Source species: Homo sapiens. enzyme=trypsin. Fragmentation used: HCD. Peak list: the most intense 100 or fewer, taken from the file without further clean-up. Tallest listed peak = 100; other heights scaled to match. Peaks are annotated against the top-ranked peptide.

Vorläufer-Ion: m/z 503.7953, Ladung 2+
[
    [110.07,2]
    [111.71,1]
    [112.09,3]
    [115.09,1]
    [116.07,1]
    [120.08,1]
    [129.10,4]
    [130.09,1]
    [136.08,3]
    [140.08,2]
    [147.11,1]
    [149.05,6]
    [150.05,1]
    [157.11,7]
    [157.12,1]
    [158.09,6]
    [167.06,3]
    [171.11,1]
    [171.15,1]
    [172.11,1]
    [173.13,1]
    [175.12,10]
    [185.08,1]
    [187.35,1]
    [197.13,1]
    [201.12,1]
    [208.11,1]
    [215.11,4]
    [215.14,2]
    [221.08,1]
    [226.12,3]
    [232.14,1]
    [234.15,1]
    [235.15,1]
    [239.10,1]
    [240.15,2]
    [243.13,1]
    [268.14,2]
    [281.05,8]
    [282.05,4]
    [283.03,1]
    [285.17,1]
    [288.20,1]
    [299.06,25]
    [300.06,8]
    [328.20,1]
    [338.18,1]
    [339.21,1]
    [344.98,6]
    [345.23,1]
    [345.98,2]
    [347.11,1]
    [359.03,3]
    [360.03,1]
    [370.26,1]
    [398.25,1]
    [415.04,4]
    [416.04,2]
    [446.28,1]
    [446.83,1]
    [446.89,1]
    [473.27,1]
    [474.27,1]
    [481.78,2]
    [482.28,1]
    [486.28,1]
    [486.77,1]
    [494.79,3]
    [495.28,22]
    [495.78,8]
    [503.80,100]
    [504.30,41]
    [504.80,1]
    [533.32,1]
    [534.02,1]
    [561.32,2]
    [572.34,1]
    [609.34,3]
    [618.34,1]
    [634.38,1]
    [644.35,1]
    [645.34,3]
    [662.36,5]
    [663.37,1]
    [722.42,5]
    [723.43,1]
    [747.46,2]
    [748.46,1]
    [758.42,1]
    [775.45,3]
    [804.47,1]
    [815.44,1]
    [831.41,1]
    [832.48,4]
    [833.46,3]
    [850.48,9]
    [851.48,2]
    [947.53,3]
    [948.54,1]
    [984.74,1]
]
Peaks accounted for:
- 175.12: y1
- 232.14: y2
- 345.23: y3
- 446.28: y4
- 609.34: y5
- 722.42: y6
- 850.48: y7
- 285.17: b2
- 398.25: b3
- 561.32: b4
- 662.36: b5
- 775.45: b6
- 832.48: b7
- 157.11: y1-H2O
- 158.09: y1-NH3
- 215.11: y2-NH3
- 328.20: y3-NH3
- 833.46: y7-NH3
- 268.14: b2-NH3
- 644.35: b5-H2O
- 645.34: b5-NH3
- 758.42: b6-NH3
- 815.44: b7-NH3
- 370.26: a3
- 533.32: a4
- 747.46: a6
- 494.79: precursor-H2O++
- 495.28: precursor-NH3++
- 503.80: precursor++
- 171.11: LG internal
- 197.13: TL-H2O internal
- 215.14: TL internal
- 112.09: immonium R-NH3
- 136.08: immonium Y
- 495.78: precursor-NH3++ M+1
- 504.30: precursor++ M+1
- 504.80: precursor++ M+2
- 723.43: y6 M+1
- 748.46: a6 M+1
- 851.48: y7 M+1
Potential peptides:
#1 RQIYTLGR	confident, 99%
Formula: C44H75N15O12
Error: +4.1 ppm
Cleavages seen: 7 of 7
Protein: Muskelin (MKLN1, Q9UL63)
Taxon: Homo sapiens